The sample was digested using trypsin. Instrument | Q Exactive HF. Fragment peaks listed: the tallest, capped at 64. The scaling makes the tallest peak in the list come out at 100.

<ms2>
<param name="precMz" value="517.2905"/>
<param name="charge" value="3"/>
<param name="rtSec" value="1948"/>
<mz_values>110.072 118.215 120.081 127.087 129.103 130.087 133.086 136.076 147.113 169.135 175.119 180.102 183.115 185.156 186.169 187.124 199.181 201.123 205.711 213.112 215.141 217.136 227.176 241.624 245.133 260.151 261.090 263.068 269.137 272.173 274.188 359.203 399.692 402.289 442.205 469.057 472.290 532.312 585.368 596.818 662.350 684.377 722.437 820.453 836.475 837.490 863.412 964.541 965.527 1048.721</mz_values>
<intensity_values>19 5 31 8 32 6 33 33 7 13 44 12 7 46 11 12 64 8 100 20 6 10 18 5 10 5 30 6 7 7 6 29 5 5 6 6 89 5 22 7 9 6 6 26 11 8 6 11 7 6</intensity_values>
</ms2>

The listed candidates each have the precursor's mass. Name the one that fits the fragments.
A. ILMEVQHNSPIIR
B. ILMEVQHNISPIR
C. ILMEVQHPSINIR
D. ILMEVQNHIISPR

Answer D: ILMEVQNHIISPR.

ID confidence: 0.99
Ion assignments: {"y1": 175.119, "y2": 272.173, "y3": 359.203, "y4": 472.290, "y5": 585.368, "y6": 722.437, "y7": 836.475, "y8": 964.541, "y9++": 532.312, "y10++": 596.818, "y11++": 662.350, "b2": 227.176, "a2": 199.181, "Imm-H": 110.072}